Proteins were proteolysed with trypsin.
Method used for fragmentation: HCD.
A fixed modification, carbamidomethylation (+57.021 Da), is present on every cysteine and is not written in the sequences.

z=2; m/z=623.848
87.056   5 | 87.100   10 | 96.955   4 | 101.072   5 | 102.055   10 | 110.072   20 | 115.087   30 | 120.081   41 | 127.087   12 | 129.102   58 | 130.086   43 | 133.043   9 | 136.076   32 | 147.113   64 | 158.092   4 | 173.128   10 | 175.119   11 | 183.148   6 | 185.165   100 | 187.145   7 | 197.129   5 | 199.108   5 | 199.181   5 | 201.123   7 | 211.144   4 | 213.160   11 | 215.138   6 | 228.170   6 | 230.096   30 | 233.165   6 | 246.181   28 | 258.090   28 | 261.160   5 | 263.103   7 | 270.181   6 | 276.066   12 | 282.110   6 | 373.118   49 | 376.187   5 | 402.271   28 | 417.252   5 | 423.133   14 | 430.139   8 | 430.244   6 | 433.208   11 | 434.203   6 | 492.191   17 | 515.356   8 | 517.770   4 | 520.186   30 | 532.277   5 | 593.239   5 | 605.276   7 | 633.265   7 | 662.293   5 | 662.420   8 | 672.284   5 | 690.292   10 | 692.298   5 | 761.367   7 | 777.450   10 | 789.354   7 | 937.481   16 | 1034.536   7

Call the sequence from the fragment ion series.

The precursor is at m/z 623.848, its charge is 2+, and its neutral mass is 1245.681 Da.

The y ions, taken from the C-terminus, build up from water plus a proton (19.018):
y1 147.113: +128.095 = K
y2 246.181: +99.068 = V
y ion 402.271: +156.090 = perhaps R, or G + V (order unknown)
y ion 515.356: +113.085 = L/I
y ion 662.420: +147.064 = F
y ion 777.450: +115.030 = D
y ion 937.481: +160.031 = C(+57.02)
y ion 1034.536: +97.055 = P
Delta (MH+ - last y): 212.15 = perhaps L/I + V (order unknown)

Reading, N- to C-terminus: [212.15]PCDFL[156.090]VK (unresolved stretches are given as masses). L stands for leucine or isoleucine, which have the same mass.

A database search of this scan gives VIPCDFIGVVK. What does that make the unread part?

Gap 212.15 -> VI (212.152)
Gap 156.090 -> GV (156.090)
Total: 1245.679 Da calculated, 1245.681 Da from the precursor.

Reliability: confident, 99%
Explained peaks:
- imm F, 120.081
- y1-H2O+, 129.102
- y1-NH3+, 130.086
- imm C(cam), 133.043
- y1+, 147.113
- a2+, 185.165
- b2+, 213.160
- y2-H2O+, 228.170
- y2+, 246.181
- int(IGV), 270.181
- int(PCD), 373.118
- int(DFI), 376.187
- y4+, 402.271
- int(FIGV), 417.252
- int(CDF), 423.133
- int(DFIG), 433.208
- y5+, 515.356
- y9++, 517.770
- int(PCDF), 520.186
- y6+, 662.420
- int(PCDFIG), 690.292
- y7+, 777.450
- y8+, 937.481
- y9+, 1034.536